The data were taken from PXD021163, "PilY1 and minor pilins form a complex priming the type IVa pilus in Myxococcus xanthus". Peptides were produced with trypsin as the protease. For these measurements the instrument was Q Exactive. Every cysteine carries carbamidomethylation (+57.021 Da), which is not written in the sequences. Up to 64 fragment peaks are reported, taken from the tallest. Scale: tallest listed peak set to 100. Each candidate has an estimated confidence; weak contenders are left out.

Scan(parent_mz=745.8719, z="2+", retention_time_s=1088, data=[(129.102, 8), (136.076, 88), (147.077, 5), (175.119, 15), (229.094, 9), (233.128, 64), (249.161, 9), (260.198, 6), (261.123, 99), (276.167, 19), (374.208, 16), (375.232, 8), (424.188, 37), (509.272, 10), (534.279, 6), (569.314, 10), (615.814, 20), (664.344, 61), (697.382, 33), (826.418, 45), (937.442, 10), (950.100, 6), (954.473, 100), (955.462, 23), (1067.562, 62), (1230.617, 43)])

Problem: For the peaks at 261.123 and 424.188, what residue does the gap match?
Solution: The observed gap, 163.065, agrees with the residue mass of tyrosine (Y), 163.063.

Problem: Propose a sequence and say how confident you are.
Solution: YPYIQEQGHVTR
Match probability: 99%
Lower-ranked matches: n/a

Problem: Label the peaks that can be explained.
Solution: y1 (175.119), y2 (276.167), y3 (375.232), y5 (569.314), y6 (697.382), y7 (826.418), y8 (954.473), y9 (1067.562), y9++ (534.279), y10 (1230.617), y10++ (615.814), y11++ (664.344), b2 (261.123), b3 (424.188), y8-NH3 (937.442), a2 (233.128), int. PYI (374.208), imm(Y) (136.076)

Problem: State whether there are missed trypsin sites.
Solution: None were missed.

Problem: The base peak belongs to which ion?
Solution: At m/z 954.473 the ion is y8, which denotes the last 8 residues (QEQGHVTR), charge 1+.

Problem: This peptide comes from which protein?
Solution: Phosphate-selective porin O and P (MXAN_0562, Q1DEU2), residues 439 to 450.